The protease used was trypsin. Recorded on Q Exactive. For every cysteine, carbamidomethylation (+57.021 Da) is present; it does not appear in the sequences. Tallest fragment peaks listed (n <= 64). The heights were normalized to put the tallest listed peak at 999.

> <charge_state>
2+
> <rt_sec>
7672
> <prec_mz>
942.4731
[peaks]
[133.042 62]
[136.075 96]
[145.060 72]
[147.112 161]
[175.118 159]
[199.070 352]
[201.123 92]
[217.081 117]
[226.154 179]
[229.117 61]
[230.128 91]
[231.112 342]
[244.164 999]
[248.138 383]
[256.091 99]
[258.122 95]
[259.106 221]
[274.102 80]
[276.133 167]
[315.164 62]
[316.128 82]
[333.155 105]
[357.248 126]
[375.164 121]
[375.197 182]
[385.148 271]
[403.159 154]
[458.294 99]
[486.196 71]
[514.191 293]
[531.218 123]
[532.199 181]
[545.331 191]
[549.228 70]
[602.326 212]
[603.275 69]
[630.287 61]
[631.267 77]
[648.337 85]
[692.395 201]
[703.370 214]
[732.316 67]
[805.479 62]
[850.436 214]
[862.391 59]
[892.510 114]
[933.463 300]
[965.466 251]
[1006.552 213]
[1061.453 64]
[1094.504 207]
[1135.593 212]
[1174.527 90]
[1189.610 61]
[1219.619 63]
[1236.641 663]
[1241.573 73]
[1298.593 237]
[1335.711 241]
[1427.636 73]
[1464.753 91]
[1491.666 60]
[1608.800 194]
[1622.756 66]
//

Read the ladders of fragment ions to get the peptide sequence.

Precursor neutral mass is 1882.932 Da (m/z 942.4731, charge state 2+).

y series read C-terminus first; origin at water plus a proton (19.018):
y1 147.112: +128.094 = K
y2 244.164: +97.052 = P
y3 357.248: +113.084 = L/I
y4 458.294: +101.046 = T
y5 545.331: +87.037 = S
y6 692.395: +147.064 = F
y7 805.479: +113.084 = L/I
y8 892.510: +87.031 = S
y9 1006.552: +114.042 = N
y10 1135.593: +129.041 = E
y11 1236.641: +101.048 = T
y12 1335.711: +99.070 = V
y13 1464.753: +129.042 = E
y15 1608.800: +144.047 = possibly G + S
Remaining mass between the last y ion and MH+: 275.14 = possibly F + Q, or K + M(+15.99)

Here is the b series, read from the N-terminus and starting from a proton (1.007):
b2 276.133: +275.126 = possibly F + Q, or K + M(+15.99)
b3 333.155: +57.022 = G
b5 549.228: +216.073 = possibly D + T, or E + S

The complement of y 1464.753 lies 87.04 from b 333.155: S

From these steps alone: [275.126 Da]GSEVTENSLFSTLPK. L is written for L/I.

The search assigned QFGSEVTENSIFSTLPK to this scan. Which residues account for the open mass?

- QF: calculated 275.127, observed 275.126
Calculated mass 1882.931 Da; observed 1882.932 Da.

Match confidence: secure, 99%
Peaks accounted for:
244.164	y2
1236.641	y11
248.138	a2
199.070	SE-H2O internal
933.463	prec-H2O²⁺
1335.711	y12
259.106	b2-NH3
1006.552	y9
1135.593	y10
692.395	y6
1608.800	y15
545.331	y5
532.199	b5-NH3
226.154	y2-H2O
276.133	b2
147.112	y1
403.159	b4-NH3
357.248	y3
531.218	b5-H2O
217.081	SE internal
892.510	y8
333.155	b3
458.294	y4
256.091	GSE-H2O internal
258.122	b2-H2O
201.123	VT internal
1464.753	y13
1174.527	b11-H2O
316.128	b3-NH3
274.102	GSE internal
631.267	b6-NH3
145.060	GS internal
549.228	b5
732.316	b7-NH3
1622.756	b15-H2O
1061.453	b10-H2O
1219.619	y11-NH3
315.164	NSI internal
805.479	y7
630.287	b6-H2O
229.117	EV internal
Likely also present: VNGCYEALSGGSTTEGFEDFTGGIAER, 3+, precursor 942.08. Ions: y1 175.118, y3 375.197, y6 602.326, y7 703.370, y8 850.436, y9 965.466, y10 1094.504, y11 1241.573, y12 1298.593, y13 1427.636